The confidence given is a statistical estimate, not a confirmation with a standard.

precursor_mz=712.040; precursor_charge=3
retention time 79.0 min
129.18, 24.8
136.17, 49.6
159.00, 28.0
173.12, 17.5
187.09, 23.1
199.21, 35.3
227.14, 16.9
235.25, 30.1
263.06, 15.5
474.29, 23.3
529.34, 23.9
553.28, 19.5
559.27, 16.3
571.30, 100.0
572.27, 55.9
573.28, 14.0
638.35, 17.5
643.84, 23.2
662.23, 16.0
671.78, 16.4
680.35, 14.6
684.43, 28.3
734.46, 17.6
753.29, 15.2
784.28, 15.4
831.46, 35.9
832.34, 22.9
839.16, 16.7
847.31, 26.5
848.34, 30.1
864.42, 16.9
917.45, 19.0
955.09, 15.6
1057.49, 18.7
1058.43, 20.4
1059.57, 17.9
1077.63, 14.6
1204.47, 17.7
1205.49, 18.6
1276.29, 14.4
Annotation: 474.29 [y4], 571.30 [y5 +P], 684.43 [y6 +I], 831.46 [y7 +F], 1077.63 [y9 +FV], 227.14 [b2 +LL], 1057.49 [b9], 529.34 [b9(2+)], 1204.47 [b10 +F], 129.18 [y1-H2O], 553.28 [y5-H2O], 199.21 [a2]
Leading candidate: LLDEERSVDFVFIPPETK
Probability: 0.90
Could also be: none in contention
Modifications: none; Monoisotopic mass: 2133.0994 Da; Intensity explained: 37%; Bond coverage: 7 of 17; Observed mass: 2133.098 Da; Residues the ladder does not order: D3-D9, P15-K18

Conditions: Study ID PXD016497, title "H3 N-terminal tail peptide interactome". Sampled organism(s): Xenopus laevis. Conditions of this sample: material: egg extract; extract: biotinylated H3.3 N-terminal tail peptide pull-down, streptavidin beads. Digest: trypsin. Acquisition details: instrument Orbitrap Fusion, fragmentation HCD. Expect fragment mass errors of up to 0.5 m/z.